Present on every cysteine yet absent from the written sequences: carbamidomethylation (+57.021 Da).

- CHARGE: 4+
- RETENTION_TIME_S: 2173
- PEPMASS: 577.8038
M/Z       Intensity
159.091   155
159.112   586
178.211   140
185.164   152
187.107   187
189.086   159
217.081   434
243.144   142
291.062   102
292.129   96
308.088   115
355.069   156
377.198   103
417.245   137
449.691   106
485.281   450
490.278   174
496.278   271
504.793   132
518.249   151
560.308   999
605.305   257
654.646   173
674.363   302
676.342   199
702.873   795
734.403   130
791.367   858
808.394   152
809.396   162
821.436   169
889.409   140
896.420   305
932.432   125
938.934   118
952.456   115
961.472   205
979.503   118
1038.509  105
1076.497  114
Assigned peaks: b11++ at 560.308 | y7 at 791.367 | b14++ at 702.873 | b13++ at 674.363 | b10++ at 496.278 | y5 at 605.305 | y9 at 961.472 | y6 at 676.342 | y4 at 490.278 | b8++ at 417.245 | y10 at 1076.497 | y3 at 377.198
Peptide: RRGAHAAISAQLDGIDADLMAR
Match confidence: confident, 99%
Error: -0.2 ppm
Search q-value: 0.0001
Species: Mycolicibacterium smegmatis
Precursor neutral mass: 2307.186 Da
Residues whose order the peaks leave open: R1-I8, S9-A10, M20-R22

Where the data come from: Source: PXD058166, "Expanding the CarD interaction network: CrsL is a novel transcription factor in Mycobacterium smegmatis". Sample origin: Mycolicibacterium smegmatis. Recorded for this sample: material: cells; genotype: ApeB-FLAG; treatment: anhydrotetracycline induction; dose: 10 ng/mL anhydrotetracycline; time: stationary phase (24 h); medium: Middlebrook 7H9 with 0.2% glycerol and 0.05% Tween 80; extract: anti-FLAG immunoprecipitation eluate. Proteolytic enzyme: trypsin. Run on Orbitrap Fusion Lumos, fragmented with HCD.